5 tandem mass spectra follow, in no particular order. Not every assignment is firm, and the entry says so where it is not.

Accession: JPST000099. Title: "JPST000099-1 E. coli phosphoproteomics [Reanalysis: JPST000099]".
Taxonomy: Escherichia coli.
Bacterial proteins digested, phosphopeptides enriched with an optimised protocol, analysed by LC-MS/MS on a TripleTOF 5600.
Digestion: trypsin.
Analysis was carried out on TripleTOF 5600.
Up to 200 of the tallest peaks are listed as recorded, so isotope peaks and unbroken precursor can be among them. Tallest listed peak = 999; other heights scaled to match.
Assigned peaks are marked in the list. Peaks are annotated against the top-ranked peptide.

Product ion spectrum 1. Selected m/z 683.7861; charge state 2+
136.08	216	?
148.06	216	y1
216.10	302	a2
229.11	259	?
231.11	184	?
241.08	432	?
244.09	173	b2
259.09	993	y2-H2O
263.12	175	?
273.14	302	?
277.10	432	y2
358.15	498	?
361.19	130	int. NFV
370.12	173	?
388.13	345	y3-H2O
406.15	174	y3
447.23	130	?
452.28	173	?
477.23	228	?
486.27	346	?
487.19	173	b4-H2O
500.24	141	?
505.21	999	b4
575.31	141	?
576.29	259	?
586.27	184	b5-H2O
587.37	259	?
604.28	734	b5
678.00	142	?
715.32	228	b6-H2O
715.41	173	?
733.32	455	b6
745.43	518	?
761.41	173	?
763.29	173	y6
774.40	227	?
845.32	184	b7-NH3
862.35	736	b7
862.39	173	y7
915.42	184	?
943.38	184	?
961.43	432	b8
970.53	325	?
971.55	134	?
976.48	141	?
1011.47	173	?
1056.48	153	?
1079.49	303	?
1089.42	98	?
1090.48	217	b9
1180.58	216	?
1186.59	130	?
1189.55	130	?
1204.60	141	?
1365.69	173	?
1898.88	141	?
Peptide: [+57.0215]-DANFVEEVEEE (prob. 0.30) / D[+57.0215]ANFVEEVEEE (prob. 0.30)

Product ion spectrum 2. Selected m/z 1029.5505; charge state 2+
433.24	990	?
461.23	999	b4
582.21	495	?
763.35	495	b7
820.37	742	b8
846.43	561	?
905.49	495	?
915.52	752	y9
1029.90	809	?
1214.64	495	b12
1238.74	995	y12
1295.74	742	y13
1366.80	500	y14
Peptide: [+28.0313]-FADVAC[+57.0215]AGPLLAAELDALGK[+28.0313] (prob. 0.40)

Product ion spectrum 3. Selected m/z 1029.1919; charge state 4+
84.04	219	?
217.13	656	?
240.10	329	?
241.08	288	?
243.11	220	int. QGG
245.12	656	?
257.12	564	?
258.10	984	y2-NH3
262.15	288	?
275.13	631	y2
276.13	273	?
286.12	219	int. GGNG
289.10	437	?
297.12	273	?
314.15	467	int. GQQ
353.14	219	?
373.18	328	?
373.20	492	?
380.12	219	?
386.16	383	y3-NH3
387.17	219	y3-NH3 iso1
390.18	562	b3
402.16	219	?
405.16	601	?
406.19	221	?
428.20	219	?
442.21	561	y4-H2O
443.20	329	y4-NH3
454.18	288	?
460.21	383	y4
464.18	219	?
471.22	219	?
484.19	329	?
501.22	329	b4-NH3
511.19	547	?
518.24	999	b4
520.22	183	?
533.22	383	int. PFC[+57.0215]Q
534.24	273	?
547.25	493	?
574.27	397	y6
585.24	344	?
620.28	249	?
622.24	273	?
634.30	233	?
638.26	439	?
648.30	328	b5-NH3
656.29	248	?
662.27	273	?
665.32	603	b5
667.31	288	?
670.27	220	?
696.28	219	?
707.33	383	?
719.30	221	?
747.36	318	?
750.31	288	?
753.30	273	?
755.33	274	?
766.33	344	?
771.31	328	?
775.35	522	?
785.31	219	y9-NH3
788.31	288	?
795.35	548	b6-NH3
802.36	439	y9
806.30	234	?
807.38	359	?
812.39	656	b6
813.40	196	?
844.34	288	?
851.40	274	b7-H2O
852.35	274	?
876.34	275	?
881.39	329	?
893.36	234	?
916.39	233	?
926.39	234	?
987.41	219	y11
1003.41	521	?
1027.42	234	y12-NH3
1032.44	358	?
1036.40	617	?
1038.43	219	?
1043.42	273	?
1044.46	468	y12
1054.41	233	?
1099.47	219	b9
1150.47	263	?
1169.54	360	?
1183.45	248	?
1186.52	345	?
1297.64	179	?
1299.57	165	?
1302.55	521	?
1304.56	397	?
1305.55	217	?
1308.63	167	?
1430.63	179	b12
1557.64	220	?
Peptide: NFQQFFGDDSPFC[+57.0215]QEGSPFQSSPFC[+57.0215]QGGQGGNGGGQQQ (prob. 0.90)

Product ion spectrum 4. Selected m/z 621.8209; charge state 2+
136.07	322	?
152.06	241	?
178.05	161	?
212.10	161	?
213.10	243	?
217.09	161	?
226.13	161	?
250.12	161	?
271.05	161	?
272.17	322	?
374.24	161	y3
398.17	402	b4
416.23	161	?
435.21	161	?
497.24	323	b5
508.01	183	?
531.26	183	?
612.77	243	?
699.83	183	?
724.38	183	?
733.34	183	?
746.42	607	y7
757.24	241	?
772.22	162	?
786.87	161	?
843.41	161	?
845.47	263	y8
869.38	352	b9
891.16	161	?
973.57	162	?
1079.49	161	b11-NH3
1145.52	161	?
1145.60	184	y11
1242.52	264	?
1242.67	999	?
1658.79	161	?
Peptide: PGDQVSVADLNK (prob. 0.45)

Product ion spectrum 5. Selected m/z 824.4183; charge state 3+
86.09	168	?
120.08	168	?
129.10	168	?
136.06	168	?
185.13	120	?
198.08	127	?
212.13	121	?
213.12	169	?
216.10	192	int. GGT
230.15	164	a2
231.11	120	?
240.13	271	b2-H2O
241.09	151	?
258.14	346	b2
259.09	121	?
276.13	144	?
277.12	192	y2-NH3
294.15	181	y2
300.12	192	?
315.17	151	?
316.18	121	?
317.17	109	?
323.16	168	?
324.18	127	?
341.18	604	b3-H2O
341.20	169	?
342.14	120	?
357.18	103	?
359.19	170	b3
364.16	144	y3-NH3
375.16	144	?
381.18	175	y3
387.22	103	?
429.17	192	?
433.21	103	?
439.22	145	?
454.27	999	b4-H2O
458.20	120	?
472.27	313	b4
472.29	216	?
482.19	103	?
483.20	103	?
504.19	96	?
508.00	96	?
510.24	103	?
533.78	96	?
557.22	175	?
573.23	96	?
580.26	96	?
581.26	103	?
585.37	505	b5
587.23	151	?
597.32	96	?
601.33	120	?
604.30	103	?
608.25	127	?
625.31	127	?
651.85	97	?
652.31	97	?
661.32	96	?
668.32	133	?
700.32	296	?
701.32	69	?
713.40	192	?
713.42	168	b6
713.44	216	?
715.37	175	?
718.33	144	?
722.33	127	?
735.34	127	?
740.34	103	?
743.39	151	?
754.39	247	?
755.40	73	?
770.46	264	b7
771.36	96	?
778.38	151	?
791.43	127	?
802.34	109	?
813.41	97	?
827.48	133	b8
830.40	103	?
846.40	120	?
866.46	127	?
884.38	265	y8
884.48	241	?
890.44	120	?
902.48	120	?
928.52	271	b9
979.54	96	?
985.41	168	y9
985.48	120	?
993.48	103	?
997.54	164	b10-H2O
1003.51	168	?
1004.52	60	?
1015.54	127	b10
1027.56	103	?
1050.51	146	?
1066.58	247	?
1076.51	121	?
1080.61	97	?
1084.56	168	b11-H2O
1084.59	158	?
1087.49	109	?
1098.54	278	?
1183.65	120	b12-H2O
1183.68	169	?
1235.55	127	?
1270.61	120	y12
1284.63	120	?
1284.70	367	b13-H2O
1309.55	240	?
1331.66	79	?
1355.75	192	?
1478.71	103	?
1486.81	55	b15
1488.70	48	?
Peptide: [+57.0215]-VTTIIQGGTSSVTALTGSTEESQF (prob. 0.75)